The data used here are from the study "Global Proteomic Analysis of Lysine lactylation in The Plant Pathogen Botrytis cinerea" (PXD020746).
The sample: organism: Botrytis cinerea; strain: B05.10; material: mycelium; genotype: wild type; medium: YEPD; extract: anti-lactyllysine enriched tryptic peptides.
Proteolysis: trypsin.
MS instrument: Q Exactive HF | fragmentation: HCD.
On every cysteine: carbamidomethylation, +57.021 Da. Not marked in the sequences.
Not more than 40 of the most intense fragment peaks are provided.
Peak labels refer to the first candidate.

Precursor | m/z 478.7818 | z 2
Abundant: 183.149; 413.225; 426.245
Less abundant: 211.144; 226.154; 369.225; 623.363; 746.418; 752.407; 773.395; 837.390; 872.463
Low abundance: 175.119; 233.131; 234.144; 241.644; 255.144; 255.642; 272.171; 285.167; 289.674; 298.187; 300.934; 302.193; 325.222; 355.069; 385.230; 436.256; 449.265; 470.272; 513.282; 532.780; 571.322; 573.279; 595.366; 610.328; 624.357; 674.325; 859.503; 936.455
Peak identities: 234.144 [y_2]; 470.272 [y_4]; 746.418 [y_6]; 859.503 [y_7]; 211.144 [b_2]; 183.149 [a_2]; 513.282 [internal-YLHV]
Sequence: PIYLHVSK [strong]
Error: -0.1 ppm
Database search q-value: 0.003
Precursor neutral mass: 955.549 Da
Specificity: one end was not made by the enzyme
Order not fixed by the main ion series: Y3-L4, H5-V6, S7-K8